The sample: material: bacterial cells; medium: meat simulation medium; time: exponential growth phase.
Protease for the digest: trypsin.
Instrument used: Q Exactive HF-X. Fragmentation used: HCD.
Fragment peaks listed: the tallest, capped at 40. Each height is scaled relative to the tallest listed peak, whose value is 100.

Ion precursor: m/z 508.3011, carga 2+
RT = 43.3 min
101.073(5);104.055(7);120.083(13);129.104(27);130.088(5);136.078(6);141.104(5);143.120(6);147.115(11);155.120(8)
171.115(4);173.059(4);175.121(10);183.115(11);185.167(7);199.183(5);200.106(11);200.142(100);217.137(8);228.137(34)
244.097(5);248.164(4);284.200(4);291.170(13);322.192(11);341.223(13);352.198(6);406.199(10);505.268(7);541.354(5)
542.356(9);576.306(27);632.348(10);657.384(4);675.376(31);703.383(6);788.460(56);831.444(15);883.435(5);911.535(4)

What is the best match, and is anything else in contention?
NILVAVDGSK, probability 0.99

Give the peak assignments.
y1 +K = 147.115 | y3 +GS = 291.170 | y4 +D = 406.199 | y5 +V = 505.268 | y6 +A = 576.306 | y7 +V = 675.376 | y8 +L = 788.460 | b2 +NI = 228.137 | b3 +L = 341.223 | y1-H2O = 129.104 | y1-NH3 = 130.088 | a2 = 200.142 | internal VA-CO = 143.120 | internal VA = 171.115 | internal DG = 173.059 | internal LVA = 284.200

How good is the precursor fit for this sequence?
m/z calculated: 508.2928. Resulting error: +16.4 ppm.

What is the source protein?
Universal stress protein (RAK27_11550, A0AAW9K6G6, Carnobacterium maltaromaticum), residues 7 to 16.